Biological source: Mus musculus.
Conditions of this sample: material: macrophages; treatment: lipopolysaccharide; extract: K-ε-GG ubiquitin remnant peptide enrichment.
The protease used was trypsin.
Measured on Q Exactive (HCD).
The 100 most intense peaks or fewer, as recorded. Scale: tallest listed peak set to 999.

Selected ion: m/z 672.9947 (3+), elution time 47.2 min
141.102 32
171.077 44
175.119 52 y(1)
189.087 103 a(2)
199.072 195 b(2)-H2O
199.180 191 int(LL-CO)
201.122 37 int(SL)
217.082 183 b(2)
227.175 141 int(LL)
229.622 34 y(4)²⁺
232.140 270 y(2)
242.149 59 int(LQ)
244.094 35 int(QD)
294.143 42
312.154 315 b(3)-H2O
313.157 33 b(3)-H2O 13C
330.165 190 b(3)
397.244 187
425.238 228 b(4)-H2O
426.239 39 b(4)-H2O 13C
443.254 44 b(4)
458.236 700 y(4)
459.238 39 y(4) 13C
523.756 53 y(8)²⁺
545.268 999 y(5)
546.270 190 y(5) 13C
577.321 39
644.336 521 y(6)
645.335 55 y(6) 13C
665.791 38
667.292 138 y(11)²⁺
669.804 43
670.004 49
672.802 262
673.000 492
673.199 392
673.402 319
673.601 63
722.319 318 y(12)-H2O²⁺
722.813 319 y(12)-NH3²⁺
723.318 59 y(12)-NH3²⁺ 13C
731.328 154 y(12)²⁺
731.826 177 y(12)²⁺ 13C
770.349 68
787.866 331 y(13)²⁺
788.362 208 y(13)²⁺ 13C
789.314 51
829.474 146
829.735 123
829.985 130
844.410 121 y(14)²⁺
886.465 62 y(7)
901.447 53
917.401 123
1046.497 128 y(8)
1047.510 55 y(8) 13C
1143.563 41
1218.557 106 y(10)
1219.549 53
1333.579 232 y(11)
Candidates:
* ESLLLQDGDC(+57.02)K(+114.04)VSPEGR (confidence 99%)
Molecular formula: C82H137N25O32S
Error: +2.0 ppm
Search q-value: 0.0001
Source protein: ETS domain-containing protein Elk-3 (Elk3, P41971)
Residues: 103-119
Measured neutral mass: 2015.962 Da